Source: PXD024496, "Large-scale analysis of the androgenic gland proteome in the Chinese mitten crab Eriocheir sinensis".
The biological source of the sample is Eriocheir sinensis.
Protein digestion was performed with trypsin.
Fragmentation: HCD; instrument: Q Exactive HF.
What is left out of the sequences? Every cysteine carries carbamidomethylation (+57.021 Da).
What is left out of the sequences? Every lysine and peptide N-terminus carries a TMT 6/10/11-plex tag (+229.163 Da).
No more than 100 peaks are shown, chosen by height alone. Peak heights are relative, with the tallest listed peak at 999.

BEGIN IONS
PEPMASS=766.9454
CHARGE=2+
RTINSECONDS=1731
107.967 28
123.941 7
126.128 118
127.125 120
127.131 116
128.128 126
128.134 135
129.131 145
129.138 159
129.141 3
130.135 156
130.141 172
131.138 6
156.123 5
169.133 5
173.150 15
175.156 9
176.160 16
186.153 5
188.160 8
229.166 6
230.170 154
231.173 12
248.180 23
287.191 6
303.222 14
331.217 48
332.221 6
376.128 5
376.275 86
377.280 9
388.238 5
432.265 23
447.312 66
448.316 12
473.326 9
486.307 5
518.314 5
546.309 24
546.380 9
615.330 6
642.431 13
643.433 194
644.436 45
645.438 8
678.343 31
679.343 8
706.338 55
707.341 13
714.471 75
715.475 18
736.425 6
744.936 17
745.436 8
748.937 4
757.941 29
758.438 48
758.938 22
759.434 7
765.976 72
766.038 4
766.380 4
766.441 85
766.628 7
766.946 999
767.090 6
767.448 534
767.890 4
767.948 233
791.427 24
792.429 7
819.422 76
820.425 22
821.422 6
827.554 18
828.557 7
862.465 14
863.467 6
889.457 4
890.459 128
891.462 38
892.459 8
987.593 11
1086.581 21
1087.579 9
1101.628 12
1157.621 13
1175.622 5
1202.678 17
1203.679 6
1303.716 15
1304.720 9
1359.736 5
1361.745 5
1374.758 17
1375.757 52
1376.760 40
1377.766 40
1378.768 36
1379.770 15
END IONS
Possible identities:
1. TTNCLAPVAK, 99%
Share of listed intensity explained: 88% | Bonds covered: 9 of 9 | Source protein: Glyceraldehyde-3-phosphate dehydrogenase (D7RF64) | Position in protein: 150-159 | Observed mass: 1531.876 Da | Order taken from the database: none
Interpreted peaks: y1 = 376.275, y2 = 447.312, y3 = 546.380, y4 = 643.433, y5 = 714.471, y6 = 827.554, y7 = 987.593, y8 = 1101.628, y9 = 1202.678, b1 = 331.217, b2 = 432.265, b3 = 546.309, b4 = 706.338, b5 = 819.422, b6 = 890.459, b8 = 1086.581, b9 = 1157.621, a1 = 303.222, a3 = 518.314, a4 = 678.343, a5 = 791.427, a6 = 862.465, prec-H2O++ = 757.941, prec-NH3++ = 758.438, prec++ = 766.946, internal-TNC = 376.128, whole tag = 230.170, reporter ion = 126.128, reporter ion = 127.125, reporter ion = 127.131, reporter ion = 128.128, reporter ion = 128.134, reporter ion = 129.131, reporter ion = 129.138, reporter ion = 129.141, reporter ion = 130.135, reporter ion = 130.141, reporter ion = 131.138, whole tag isotope = 231.173, b1 isotope = 332.221, y1 isotope = 377.280, y2 isotope = 448.316, y4 isotope = 644.436, y4 2nd isotope = 645.438, a4 isotope = 679.343, b4 isotope = 707.341, y5 isotope = 715.475, prec-NH3++ isotope = 758.938, prec-NH3++ 2nd isotope = 759.434, prec++ isotope = 767.448, prec++ 2nd isotope = 767.948, a5 isotope = 792.429, b5 isotope = 820.425, b5 2nd isotope = 821.422, y6 isotope = 828.557, a6 isotope = 863.467, b6 isotope = 891.462, b6 2nd isotope = 892.459, b8 isotope = 1087.579, y9 isotope = 1203.679